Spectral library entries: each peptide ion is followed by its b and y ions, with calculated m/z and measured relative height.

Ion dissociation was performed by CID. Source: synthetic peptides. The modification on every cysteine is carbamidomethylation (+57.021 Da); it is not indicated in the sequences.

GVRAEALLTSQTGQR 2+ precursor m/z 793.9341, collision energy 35
<pre>
303.178: 8 <y2>
313.198: 14 <b3>
349.203: 1 <b7++>
360.199: 10 <y3>
384.235: 12 <b4>
389.196: 4 <y7++>
456.269: 7 <b9++>
461.247: 10 <y4>
502.280: 5 <y9++>
513.278: 40 <b5>
563.814: 6 <b11++>
584.315: 11 <b6>
589.305: 19 <y5>
602.320: 7 <y11++>
614.338: 7 <b12++>
642.849: 8 <b13++>
676.337: 33 <y6>
697.399: 32 <b7>
715.889: 16 <y13++>
765.423: 37 <y14++>
777.385: 100 <y7>
810.483: 42 <b8>
890.469: 65 <y8>
911.531: 23 <b9>
998.563: 11 <b10>
1003.553: 40 <y9>
1074.590: 96 <y10>
1126.621: 21 <b11>
1203.633: 22 <y11>
1227.669: 11 <b12>
1274.670: 45 <y12>
1284.691: 11 <b13>
1412.749: 29 <b14>
1430.771: 12 <y13>
</pre>

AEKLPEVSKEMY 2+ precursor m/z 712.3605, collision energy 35
<pre>
201.087: 1 <b2>
313.122: 3 <y2>
329.182: 7 <b3>
384.219: 1 <b7++>
442.164: 51 <y3>
442.266: 51 <b4>
443.205: 7 <y7++>
491.731: 2 <y8++>
491.782: 2 <b9++>
539.319: 1 <b5>
548.273: 1 <y9++>
556.303: 5 <b10++>
570.259: 4 <y4>
612.321: 17 <y10++>
621.824: 29 <b11++>
657.291: 13 <y5>
668.361: 4 <b6>
676.842: 3 <y11++>
756.360: 5 <y6>
767.430: 9 <b7>
854.462: 3 <b8>
885.402: 2 <y7>
982.455: 100 <y8>
982.557: 100 <b9>
1095.539: 16 <y9>
1111.599: 4 <b10>
1223.634: 1 <y10>
1242.640: 1 <b11>
</pre>

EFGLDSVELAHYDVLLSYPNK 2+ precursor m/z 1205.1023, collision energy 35
<pre>
358.208: 10 <y3>
521.272: 17 <y4>
562.251: 4 <b5>
608.304: 37 <y5>
721.388: 31 <y6>
834.472: 22 <y7>
877.394: 5 <b8>
924.481: 50 <y16++>
933.540: 35 <y8>
981.994: 6 <y17++>
990.478: 23 <b9>
1026.502: 3 <b18++>
1038.536: 4 <y18++>
1048.567: 26 <y9>
1061.515: 6 <b10>
1067.047: 18 <y19++>
1132.050: 6 <b20++>
1140.581: 10 <y20++>
1211.631: 34 <y10>
1348.690: 94 <y11>
1361.637: 16 <b12>
1419.727: 100 <y12>
1476.664: 21 <b13>
1532.811: 51 <y13>
1575.733: 15 <b14>
1661.853: 43 <y14>
1688.817: 22 <b15>
1801.901: 46 <b16>
1847.954: 11 <y16>
1888.933: 11 <b17>
1962.981: 4 <y17>
</pre>

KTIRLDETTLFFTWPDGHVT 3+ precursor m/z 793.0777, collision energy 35
<pre>
230.150: 1 <b2>
250.171: 1 <b4++>
313.151: 1 <y6++>
343.234: 1 <b3>
356.193: 1 <y3>
364.227: 1 <b6++>
406.190: 1 <y7++>
413.214: 4 <y4>
428.748: 1 <b7++>
456.714: 1 <y8++>
479.272: 1 <b8++>
499.335: 1 <b4>
528.241: 2 <y5>
529.796: 3 <b9++>
530.248: 6 <y9++>
586.338: 17 <b10++>
603.783: 5 <y10++>
612.419: 2 <b5>
625.294: 67 <y6>
659.872: 25 <b11++>
660.325: 37 <y11++>
710.848: 9 <y12++>
727.446: 6 <b6>
733.406: 62 <b12++>
761.372: 4 <y13++>
783.930: 10 <b13++>
811.373: 33 <y7>
825.894: 1 <y14++>
856.489: 3 <b7>
876.970: 100 <b14++>
883.407: 5 <y15++>
912.421: 29 <y8>
925.496: 4 <b15++>
939.949: 1 <y16++>
957.536: 2 <b8>
983.009: 11 <b16++>
1011.520: 2 <b17++>
1018.000: 2 <y17++>
1058.584: 3 <b9>
1059.489: 24 <y9>
1074.542: 1 <y18++>
1080.050: 8 <b18++>
1125.066: 3 <y19++>
1129.584: 3 <b19++>
1171.668: 6 <b10>
1206.558: 13 <y10>
1318.737: 4 <b11>
1319.642: 4 <y11>
1420.690: 1 <y12>
1465.805: 1 <b12>
1521.737: 1 <y13>
1566.853: 1 <b13>
1650.780: 1 <y14>
1752.932: 1 <b14>
1765.807: 1 <y15>
</pre>